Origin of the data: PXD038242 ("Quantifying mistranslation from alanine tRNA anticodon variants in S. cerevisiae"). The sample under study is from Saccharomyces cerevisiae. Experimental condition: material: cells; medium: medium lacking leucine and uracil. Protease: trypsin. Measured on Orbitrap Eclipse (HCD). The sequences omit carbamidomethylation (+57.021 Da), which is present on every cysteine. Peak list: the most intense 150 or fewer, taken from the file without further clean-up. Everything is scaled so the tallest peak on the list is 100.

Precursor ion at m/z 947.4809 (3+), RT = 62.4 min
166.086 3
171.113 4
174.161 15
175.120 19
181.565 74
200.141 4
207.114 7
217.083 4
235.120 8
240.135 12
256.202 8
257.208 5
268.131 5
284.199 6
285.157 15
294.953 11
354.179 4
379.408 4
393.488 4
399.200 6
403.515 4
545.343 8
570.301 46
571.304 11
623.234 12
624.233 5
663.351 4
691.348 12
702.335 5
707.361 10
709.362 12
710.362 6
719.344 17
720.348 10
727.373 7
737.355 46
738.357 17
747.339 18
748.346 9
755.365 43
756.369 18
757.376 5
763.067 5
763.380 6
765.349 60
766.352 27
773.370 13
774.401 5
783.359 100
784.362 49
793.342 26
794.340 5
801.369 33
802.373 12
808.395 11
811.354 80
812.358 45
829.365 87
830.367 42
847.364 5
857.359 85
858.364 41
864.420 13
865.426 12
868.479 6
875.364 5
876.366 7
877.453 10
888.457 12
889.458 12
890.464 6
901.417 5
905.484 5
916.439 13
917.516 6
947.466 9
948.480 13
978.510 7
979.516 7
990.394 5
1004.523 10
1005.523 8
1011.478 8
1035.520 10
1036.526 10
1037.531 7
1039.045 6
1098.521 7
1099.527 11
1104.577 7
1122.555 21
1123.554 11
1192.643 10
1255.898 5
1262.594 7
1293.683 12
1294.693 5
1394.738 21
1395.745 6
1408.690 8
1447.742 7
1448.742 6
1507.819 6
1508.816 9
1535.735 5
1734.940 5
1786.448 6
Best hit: K[Acetyl]NNSDYDQVNLLTTTIK[Acetyl]THPPSNR
Assignment confidence: good
Alternatives: -
Calculated monoisotopic mass: 2839.4100 Da
Precursor mass error: +3.8 ppm
Bond coverage: 14 of 23
Protein: SIT4-associating protein SAP155 (SAP155, P43612)
Protein positions: 481-504
Observed mass: 2839.421 Da
Order taken from the database: K1-N2, S4-Y6, D7-Q8, N10-L11, T15-I16, P20-N23
Peak annotations: 175.120 [y1] | 570.301 [y5] | 707.361 [y6] | 354.179 [y6++] | 808.395 [y7] | 978.510 [y8] | 1192.643 [y10] | 1293.683 [y11] | 1394.738 [y12] | 1507.819 [y13] | 1734.940 [y15] | 917.516 [y16++] | 1039.045 [y18++] | 285.157 [b2] | 399.200 [b3] | 268.131 [b2-NH3] | 990.394 [b8-NH3] | 765.349 [b13-H2O++] | 571.304 [y5 13C] | 979.516 [y8 13C] | 1294.693 [y11 13C] | 1395.745 [y12 13C] | 1508.816 [y13 13C]